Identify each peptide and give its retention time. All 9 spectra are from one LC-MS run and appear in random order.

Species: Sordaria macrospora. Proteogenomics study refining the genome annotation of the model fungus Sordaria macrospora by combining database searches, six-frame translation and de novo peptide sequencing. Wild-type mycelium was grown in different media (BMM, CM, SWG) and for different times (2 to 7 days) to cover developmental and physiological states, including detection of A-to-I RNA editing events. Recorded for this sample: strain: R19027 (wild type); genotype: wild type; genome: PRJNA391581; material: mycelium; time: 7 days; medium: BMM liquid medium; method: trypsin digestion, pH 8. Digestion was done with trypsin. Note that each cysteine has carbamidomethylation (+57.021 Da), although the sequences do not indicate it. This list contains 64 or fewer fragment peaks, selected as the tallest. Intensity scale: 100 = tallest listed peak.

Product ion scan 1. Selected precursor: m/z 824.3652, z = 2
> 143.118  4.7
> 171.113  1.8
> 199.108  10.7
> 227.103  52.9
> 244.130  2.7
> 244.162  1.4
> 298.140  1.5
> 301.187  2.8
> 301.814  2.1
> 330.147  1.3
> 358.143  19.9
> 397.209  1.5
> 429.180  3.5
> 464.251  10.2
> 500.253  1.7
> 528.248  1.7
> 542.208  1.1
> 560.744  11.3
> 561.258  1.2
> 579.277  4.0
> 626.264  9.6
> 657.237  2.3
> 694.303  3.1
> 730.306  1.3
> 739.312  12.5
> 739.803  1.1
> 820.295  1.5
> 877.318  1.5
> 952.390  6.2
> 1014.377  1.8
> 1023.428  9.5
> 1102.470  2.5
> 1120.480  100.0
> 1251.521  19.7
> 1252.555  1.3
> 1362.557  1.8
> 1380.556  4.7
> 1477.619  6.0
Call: AVPEMPAEEDDYGPK - almost certain, 99%
Ion assignments:
244.16 → y2
301.19 → y3
464.25 → y4
579.28 → y5
694.30 → y6
952.39 → y8
1023.43 → y9
1120.48 → y10
560.74 → y10++
1251.52 → y11
626.26 → y11++
1380.56 → y12
1477.62 → y13
739.31 → y13++
171.11 → b2
397.21 → b4
528.25 → b5
1102.47 → y10-H2O
1362.56 → y12-H2O
730.31 → y13-H2O++
143.12 → a2
500.25 → a5
199.11 → internal-PE-CO
227.10 → internal-PE
298.14 → internal-PAE
358.14 → internal-PEM
429.18 → internal-EMPA
542.21 → internal-PAEED
657.24 → internal-PAEEDD
Elution time: 41.3 minutes

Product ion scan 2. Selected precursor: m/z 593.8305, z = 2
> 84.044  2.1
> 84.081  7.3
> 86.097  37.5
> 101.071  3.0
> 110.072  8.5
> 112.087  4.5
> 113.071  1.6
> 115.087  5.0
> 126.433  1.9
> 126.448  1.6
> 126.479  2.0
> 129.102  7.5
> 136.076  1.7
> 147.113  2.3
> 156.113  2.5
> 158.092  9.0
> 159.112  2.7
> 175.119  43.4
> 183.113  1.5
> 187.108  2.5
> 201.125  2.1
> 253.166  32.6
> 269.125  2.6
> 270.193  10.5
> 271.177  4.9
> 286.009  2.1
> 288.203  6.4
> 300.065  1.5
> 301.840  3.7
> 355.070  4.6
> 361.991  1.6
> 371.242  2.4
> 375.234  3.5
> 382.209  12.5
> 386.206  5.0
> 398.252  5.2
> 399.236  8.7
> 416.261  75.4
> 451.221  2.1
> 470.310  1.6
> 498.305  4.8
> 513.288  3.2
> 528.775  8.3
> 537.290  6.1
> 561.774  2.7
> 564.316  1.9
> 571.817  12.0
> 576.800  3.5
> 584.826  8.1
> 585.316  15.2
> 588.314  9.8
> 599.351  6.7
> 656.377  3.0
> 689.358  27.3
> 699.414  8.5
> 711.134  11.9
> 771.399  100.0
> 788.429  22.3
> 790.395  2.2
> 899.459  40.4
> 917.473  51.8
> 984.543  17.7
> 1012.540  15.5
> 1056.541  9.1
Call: IREVTGDQIR - almost certain, 99%
Ion assignments:
175.12 → y1
288.20 → y2
416.26 → y3
588.31 → y5
689.36 → y6
788.43 → y7
917.47 → y8
537.29 → y9++
270.19 → b2
399.24 → b3
498.31 → b4
599.35 → b5
656.38 → b6
771.40 → b7
386.21 → b7++
899.46 → b8
1012.54 → b9
158.09 → y1-NH3
271.18 → y2-NH3
398.25 → y3-H2O
1056.54 → y9-NH3
528.78 → y9-NH3++
253.17 → b2-NH3
382.21 → b3-NH3
371.24 → a3
470.31 → a4
984.54 → a9
584.83 → parent-H2O++
585.32 → parent-NH3++
183.11 → internal-VT-H2O
201.13 → internal-VT
84.04 → immonium E-H2O
86.10 → immonium L/I
101.07 → immonium Q
112.09 → immonium R-NH3
Elution time: 10.4 minutes

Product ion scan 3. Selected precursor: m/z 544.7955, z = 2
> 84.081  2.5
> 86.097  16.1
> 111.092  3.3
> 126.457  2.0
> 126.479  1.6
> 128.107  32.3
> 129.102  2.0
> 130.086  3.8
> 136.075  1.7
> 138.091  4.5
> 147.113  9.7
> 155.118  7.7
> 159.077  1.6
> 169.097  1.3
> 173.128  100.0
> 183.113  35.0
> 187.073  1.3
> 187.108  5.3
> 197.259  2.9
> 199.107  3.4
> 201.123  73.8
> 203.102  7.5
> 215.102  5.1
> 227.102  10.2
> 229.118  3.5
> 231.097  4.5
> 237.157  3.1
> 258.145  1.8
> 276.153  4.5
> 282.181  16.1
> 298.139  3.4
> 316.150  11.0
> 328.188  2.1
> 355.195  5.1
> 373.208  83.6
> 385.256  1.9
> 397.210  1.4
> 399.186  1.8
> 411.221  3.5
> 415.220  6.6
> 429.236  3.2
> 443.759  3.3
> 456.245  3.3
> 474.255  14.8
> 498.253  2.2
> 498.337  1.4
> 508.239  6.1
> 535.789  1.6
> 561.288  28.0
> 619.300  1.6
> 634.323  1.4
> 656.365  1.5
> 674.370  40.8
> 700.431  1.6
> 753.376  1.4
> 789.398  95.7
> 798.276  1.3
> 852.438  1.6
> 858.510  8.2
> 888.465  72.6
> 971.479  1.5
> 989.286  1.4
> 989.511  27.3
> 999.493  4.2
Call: VTVDLSTPEK - almost certain, 99%
Ion assignments:
147.11 → y1
276.15 → y2
373.21 → y3
474.26 → y4
561.29 → y5
674.37 → y6
789.40 → y7
888.47 → y8
989.51 → y9
201.12 → b2
415.22 → b4
129.10 → y1-H2O
130.09 → y1-NH3
258.15 → y2-H2O
355.20 → y3-H2O
456.25 → y4-H2O
656.37 → y6-H2O
183.11 → b2-H2O
282.18 → b3-H2O
397.21 → b4-H2O
173.13 → a2
535.79 → parent-H2O++
187.11 → internal-VD-CO
199.11 → internal-TP
215.10 → internal-VD
227.10 → internal-PE
229.12 → internal-DL
298.14 → internal-TVD-H2O
316.15 → internal-TVD
328.19 → internal-VDL
429.24 → internal-TVDL
84.08 → immonium K-NH3
86.10 → immonium L/I
Elution time: 30.9 minutes

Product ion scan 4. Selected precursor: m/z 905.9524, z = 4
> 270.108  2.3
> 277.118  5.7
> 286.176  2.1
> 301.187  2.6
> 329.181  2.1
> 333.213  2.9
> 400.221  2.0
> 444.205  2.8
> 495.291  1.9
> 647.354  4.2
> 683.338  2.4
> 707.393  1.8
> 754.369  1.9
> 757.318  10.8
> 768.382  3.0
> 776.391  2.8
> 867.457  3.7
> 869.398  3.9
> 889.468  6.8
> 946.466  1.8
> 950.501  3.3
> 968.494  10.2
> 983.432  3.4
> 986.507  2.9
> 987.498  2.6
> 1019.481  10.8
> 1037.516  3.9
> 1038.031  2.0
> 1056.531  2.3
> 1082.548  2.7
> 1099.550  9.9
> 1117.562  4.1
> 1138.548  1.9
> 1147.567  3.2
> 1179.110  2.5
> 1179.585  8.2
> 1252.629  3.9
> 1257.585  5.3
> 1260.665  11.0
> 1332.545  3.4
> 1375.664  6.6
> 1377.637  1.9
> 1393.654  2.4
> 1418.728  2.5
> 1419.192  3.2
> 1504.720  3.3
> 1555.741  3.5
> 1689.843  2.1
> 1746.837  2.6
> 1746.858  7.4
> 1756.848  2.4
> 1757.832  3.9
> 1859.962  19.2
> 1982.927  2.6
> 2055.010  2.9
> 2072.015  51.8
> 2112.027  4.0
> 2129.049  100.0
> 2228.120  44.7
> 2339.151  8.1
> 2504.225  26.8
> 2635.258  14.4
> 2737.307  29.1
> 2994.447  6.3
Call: LATGGIDGTVTMFEVGPDLGGKEDLKNEEWQSVK - almost certain, 99%
Ion assignments:
333.21 → y3
647.35 → y5
776.39 → y6
1019.48 → y8
1147.57 → y9
1260.67 → y10
1375.66 → y11
1504.72 → y12
1689.84 → y14
1746.86 → y15
1859.96 → y16
2072.02 → y18
2129.05 → y19
2228.12 → y20
2504.23 → y22
1252.63 → y22++
2635.26 → y23
286.18 → b3
400.22 → b5
986.51 → b11
1117.56 → b12
1393.65 → b14
2055.01 → y18-NH3
2112.03 → y19-NH3
1056.53 → y19-NH3++
2339.15 → y21-H2O
495.29 → b6-H2O
768.38 → b9-H2O
867.46 → b10-H2O
968.49 → b11-H2O
1099.55 → b12-H2O
270.11 → internal-GPD
277.12 → internal-FE
329.18 → internal-TGGI
Elution time: 72.9 minutes

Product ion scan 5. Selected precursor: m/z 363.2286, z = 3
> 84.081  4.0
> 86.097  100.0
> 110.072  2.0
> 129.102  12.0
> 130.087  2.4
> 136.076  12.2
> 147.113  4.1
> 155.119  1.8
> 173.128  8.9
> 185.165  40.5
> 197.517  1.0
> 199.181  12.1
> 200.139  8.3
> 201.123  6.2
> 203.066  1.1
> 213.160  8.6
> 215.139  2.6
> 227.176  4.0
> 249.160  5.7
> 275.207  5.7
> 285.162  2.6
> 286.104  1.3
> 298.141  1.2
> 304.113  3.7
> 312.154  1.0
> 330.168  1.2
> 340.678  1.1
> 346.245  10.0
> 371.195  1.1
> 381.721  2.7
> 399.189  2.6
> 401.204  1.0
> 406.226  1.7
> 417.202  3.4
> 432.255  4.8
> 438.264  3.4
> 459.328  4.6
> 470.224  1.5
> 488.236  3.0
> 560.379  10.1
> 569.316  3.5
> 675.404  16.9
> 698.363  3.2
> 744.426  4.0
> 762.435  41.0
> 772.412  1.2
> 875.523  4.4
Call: VILSDTIAKK - almost certain, 99%
Ion assignments:
147.11 → y1
275.21 → y2
346.25 → y3
459.33 → y4
560.38 → y5
675.40 → y6
762.44 → y7
381.72 → y7++
875.52 → y8
438.26 → y8++
213.16 → b2
129.10 → y1-H2O
130.09 → y1-NH3
744.43 → y7-H2O
185.17 → a2
173.13 → internal-LS-CO
199.18 → internal-IL-CO
200.14 → internal-AK
201.12 → internal-LS
203.07 → internal-SD
215.14 → internal-TI
227.18 → internal-IL
286.10 → internal-SDT-H2O
304.11 → internal-SDT
312.15 → internal-DTI-H2O
330.17 → internal-DTI
401.20 → internal-DTIA
84.08 → immonium K-NH3
86.10 → immonium L/I
Elution time: 21.4 minutes

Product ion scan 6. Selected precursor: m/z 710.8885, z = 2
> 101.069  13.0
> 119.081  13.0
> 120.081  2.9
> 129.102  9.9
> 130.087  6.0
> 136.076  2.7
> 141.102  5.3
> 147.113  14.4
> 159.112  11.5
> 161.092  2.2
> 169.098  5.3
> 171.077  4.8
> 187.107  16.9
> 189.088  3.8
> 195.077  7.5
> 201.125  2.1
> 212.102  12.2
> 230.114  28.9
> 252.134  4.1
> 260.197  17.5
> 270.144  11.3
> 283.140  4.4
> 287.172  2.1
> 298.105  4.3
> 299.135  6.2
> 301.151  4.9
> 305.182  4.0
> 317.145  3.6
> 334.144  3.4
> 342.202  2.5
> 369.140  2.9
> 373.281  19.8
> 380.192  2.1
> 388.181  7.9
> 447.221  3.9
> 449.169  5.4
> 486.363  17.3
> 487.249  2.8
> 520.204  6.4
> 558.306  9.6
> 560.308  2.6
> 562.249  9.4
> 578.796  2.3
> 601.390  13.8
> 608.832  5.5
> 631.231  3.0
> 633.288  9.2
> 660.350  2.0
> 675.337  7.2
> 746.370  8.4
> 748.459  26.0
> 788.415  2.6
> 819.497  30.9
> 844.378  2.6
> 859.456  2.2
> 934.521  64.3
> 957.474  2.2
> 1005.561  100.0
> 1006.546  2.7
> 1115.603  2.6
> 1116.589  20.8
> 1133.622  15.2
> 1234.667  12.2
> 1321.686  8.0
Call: VSTQADAFDILLK - almost certain, 99%
Ion assignments:
147.11 → y1
260.20 → y2
373.28 → y3
486.36 → y4
601.39 → y5
748.46 → y6
819.50 → y7
934.52 → y8
1005.56 → y9
1133.62 → y10
1234.67 → y11
1321.69 → y12
187.11 → b2
487.25 → b5
129.10 → y1-H2O
130.09 → y1-NH3
1115.60 → y10-H2O
1116.59 → y10-NH3
558.31 → y10-H2O++
608.83 → y11-H2O++
169.10 → b2-H2O
270.14 → b3-H2O
159.11 → a2
161.09 → internal-ST-CO
171.08 → internal-ST-H2O
189.09 → internal-ST
212.10 → internal-TQ-H2O
230.11 → internal-TQ
283.14 → internal-TQA-H2O
299.14 → internal-STQ-H2O
301.15 → internal-TQA
317.15 → internal-STQ
342.20 → internal-DIL
388.18 → internal-STQA
447.22 → internal-AFDI
449.17 → internal-DAFD
101.07 → immonium Q
120.08 → immonium F
Elution time: 72.8 minutes

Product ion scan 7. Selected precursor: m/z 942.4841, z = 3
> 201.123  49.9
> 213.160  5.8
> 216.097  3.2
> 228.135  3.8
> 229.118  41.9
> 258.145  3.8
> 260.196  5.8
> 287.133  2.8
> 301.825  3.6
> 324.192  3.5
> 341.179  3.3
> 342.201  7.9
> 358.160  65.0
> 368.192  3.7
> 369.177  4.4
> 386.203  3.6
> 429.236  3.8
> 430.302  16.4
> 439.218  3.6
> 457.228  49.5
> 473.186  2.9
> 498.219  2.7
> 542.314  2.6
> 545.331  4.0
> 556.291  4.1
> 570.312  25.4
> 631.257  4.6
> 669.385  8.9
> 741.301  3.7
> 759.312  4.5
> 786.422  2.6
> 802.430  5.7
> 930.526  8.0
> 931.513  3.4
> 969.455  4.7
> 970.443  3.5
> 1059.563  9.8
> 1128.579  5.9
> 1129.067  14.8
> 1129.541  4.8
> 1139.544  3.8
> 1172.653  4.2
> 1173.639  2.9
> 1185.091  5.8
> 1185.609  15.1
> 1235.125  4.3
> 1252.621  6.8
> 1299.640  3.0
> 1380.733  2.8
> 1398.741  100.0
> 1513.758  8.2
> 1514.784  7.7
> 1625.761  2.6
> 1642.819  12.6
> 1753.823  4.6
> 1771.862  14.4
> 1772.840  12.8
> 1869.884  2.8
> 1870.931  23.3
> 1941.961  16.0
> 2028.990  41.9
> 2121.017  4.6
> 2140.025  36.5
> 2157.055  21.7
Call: DIEVLVQSAVEEDPELEKQEDGLIK - almost certain, 99%
Ion assignments:
260.20 → y2
430.30 → y4
545.33 → y5
802.43 → y7
930.53 → y8
1059.56 → y9
1172.65 → y10
1398.74 → y12
1513.76 → y13
1642.82 → y14
1771.86 → y15
1870.93 → y16
1941.96 → y17
2028.99 → y18
2157.06 → y19
1128.58 → y20++
1185.09 → y21++
229.12 → b2
358.16 → b3
457.23 → b4
570.31 → b5
669.39 → b6
1380.73 → y12-H2O
1753.82 → y15-H2O
2140.03 → y19-NH3
439.22 → b4-H2O
201.12 → a2
429.24 → a4
542.31 → a5
213.16 → internal-VL
216.10 → internal-QS
228.14 → internal-VQ
258.15 → internal-EK
287.13 → internal-QSA
324.19 → internal-IEV-H2O
342.20 → internal-IEV
368.19 → internal-EKQ-H2O
386.20 → internal-EKQ
473.19 → internal-VEED
Elution time: 84.2 minutes

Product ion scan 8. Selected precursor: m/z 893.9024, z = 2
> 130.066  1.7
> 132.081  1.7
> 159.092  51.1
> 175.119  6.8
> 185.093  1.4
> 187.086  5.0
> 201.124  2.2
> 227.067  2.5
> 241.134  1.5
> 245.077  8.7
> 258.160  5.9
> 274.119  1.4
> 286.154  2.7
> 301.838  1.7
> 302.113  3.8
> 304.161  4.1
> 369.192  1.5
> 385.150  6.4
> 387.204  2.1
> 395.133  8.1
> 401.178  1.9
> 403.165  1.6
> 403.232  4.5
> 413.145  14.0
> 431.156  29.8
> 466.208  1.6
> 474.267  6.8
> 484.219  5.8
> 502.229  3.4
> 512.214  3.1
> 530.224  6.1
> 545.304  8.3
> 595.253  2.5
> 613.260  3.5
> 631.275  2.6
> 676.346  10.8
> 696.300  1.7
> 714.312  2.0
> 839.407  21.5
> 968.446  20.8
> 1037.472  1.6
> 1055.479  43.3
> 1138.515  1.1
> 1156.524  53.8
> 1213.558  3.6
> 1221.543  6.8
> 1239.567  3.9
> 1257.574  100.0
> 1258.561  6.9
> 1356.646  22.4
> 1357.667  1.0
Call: EDWVTTSEYMAAVER - almost certain, 99%
Ion assignments:
175.12 → y1
304.16 → y2
403.23 → y3
474.27 → y4
545.30 → y5
676.35 → y6
839.41 → y7
968.45 → y8
1055.48 → y9
1156.52 → y10
1257.57 → y11
1356.65 → y12
245.08 → b2
431.16 → b3
530.22 → b4
631.28 → b5
286.15 → y2-H2O
1037.47 → y9-H2O
1138.52 → y10-H2O
1239.57 → y11-H2O
227.07 → b2-H2O
413.15 → b3-H2O
512.21 → b4-H2O
613.26 → b5-H2O
714.31 → b6-H2O
403.17 → a3
502.23 → a4
201.12 → internal-VT
274.12 → internal-MAA
302.11 → internal-DW
369.19 → internal-WVT-H2O
387.20 → internal-WVT
159.09 → immonium W
Elution time: 66.6 minutes

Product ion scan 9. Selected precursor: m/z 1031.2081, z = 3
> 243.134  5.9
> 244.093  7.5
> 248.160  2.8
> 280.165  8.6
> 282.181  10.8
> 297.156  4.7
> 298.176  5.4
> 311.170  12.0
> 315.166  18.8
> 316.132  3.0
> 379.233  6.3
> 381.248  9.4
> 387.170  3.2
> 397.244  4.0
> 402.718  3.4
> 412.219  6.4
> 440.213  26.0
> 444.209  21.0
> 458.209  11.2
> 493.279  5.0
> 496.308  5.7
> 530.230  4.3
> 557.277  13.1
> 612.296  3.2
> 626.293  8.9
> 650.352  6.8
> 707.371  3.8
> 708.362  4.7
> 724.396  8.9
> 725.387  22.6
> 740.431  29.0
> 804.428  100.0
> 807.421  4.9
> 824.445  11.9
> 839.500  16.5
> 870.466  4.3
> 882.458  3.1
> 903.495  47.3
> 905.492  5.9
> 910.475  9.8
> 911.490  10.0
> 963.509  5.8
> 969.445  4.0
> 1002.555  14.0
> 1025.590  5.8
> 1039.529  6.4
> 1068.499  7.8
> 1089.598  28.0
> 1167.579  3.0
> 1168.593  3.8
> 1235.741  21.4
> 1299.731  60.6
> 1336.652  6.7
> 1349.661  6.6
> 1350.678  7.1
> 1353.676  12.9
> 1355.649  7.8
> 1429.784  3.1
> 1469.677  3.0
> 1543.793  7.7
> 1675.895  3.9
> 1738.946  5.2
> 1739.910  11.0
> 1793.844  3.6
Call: NSLEPAIVSGAQWPVNEPLSVVPAM(ox)AAVTK - almost certain, 99%
Ion assignments:
248.16 → y2
707.37 → y7
804.43 → y8
402.72 → y8++
903.50 → y9
1002.56 → y10
1089.60 → y11
1299.73 → y13
1738.95 → y17
315.17 → b3
444.21 → b4
612.30 → b6
725.39 → b7
824.45 → b8
911.49 → b9
1039.53 → b11
1167.58 → b12
1353.68 → b13
740.43 → y8-CH4SO
839.50 → y9-CH4SO
493.28 → y10-NH3++
1025.59 → y11-CH4SO
1235.74 → y13-CH4SO
297.16 → b3-H2O
708.36 → b7-NH3
807.42 → b8-NH3
1336.65 → b13-NH3
243.13 → internal-LE
244.09 → internal-NE
280.17 → internal-PLS-H2O
282.18 → internal-PAI
298.18 → internal-PLS
311.17 → internal-PVN
316.13 → internal-PAM(ox)
381.25 → internal-PAIV
387.17 → internal-PAM(ox)A
397.24 → internal-PLSV
440.21 → internal-PVNE
458.21 → internal-PAM(ox)AA
496.31 → internal-PLSVV
557.28 → internal-PAM(ox)AAV
650.35 → internal-PVNEPL
1168.59 → b12 isotope
Elution time: 90.6 minutes